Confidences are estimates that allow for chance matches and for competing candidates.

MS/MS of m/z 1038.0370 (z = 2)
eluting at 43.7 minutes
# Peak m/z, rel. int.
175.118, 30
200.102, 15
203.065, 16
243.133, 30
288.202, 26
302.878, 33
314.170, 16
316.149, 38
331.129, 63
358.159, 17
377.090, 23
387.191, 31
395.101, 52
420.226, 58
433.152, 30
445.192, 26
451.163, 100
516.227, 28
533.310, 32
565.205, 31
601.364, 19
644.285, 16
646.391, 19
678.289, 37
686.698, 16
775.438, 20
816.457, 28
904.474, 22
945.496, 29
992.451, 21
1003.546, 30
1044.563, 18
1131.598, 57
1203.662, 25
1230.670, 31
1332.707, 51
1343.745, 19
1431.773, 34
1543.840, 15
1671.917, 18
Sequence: SDLEAQVESLREELLCLK
ID confidence: fairly confident, 90%
Monoisotopic mass: 2074.0616 Da
Mass error: -1.0 ppm
Explained intensity: 24%
Protein: Keratin, type I cuticular Ha4 (Krt34, Q9D646)
Species: Mus musculus
Observed mass: 2074.059 Da
Order not fixed by the main ion series: S1-D2, S9-L10, R11-K18
Labelled peaks:
1332.71,y11
316.15,b3
1431.77,y12
1003.55,y8
516.23,b5
445.19,b4
1203.66,y10
358.16,int(DLE)
203.07,b2
314.17,int(LEA)
644.29,b6

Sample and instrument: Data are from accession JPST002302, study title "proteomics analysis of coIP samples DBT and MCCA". Sampled organism(s): Mus musculus. The sample: genotype: wild type; treatment: anti-MCCA antibody pull-down. Proteins were cut into peptides with trypsin. Fragmentation: HCD; instrument: Q Exactive.